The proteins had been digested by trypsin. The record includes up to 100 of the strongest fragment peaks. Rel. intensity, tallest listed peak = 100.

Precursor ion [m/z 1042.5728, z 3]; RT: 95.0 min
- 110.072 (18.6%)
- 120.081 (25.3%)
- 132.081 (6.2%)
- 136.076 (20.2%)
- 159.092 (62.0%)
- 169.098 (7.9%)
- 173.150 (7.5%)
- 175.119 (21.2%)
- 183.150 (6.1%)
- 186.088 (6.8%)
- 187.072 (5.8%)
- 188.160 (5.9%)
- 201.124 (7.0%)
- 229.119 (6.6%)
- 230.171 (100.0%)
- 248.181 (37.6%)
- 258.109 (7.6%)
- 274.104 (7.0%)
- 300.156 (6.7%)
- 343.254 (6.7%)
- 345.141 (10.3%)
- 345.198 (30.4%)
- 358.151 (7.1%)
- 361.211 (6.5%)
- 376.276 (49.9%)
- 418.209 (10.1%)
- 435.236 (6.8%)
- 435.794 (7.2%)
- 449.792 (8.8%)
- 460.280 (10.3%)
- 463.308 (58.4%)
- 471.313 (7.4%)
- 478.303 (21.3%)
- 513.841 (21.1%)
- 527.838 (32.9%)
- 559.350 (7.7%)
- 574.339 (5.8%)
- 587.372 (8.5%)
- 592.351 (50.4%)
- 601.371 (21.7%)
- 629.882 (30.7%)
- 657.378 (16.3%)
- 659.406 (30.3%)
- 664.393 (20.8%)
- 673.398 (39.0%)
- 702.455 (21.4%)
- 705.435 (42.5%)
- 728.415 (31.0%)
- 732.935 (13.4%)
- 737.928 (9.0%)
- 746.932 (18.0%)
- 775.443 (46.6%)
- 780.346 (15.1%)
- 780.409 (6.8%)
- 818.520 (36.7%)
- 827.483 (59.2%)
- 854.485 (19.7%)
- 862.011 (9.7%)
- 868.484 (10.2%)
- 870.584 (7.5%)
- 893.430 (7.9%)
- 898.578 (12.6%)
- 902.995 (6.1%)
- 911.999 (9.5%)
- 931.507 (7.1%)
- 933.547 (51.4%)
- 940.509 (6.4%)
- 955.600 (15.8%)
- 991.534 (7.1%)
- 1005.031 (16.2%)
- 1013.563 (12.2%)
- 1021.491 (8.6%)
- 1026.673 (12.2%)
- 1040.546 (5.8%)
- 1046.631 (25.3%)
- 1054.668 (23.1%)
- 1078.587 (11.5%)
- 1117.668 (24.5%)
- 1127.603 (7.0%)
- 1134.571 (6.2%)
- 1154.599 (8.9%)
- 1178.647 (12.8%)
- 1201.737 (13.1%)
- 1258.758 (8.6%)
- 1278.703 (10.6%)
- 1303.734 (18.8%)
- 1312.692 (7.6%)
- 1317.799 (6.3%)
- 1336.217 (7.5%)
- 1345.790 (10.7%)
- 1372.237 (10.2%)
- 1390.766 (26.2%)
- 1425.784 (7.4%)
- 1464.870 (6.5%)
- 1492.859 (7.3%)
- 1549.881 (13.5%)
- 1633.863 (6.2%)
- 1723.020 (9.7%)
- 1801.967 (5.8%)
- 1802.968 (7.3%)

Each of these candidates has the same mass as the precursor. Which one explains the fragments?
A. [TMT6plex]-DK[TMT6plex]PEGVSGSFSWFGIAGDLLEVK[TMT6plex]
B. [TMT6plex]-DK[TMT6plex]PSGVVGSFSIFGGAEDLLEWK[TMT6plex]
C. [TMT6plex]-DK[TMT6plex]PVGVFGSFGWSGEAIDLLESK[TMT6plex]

C: [TMT6plex]-DK[TMT6plex]PVGVFGSFGWSGEAIDLLESK[TMT6plex]. b and y ion matches: 3 for A, 3 for B and 35 for C.

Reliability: confident
Assignments:
376.276,y1
463.308,y2
592.351,y3
705.435,y4
818.520,y5
933.547,y6
1046.631,y7
1117.668,y8
1303.734,y10
1390.766,y11
1633.863,y13
345.198,b1
702.455,b2
898.578,b4
449.792,b4++
955.600,b5
478.303,b5++
1054.668,b6
527.838,b6++
1201.737,b7
601.371,b7++
1258.758,b8
629.882,b8++
1345.790,b9
673.398,b9++
1492.859,b10
746.932,b10++
1549.881,b11
775.443,b11++
868.484,b12++
911.999,b13++
940.509,b14++
1005.031,b15++
1040.546,b16++
1154.599,b18++
574.339,y3-H2O
780.409,y12-NH3++
664.393,b9-H2O++
737.928,b10-H2O++
902.995,b13-H2O++
931.507,b14-H2O++
870.584,a4
1026.673,a6
1317.799,a9
1464.870,a10
187.072,int GE
201.124,int ID-CO
229.119,int ID
258.109,int GEA
274.104,int SGE
300.156,int AID
345.141,int SGEA
120.081,immonium F
159.092,immonium W
230.171,whole tag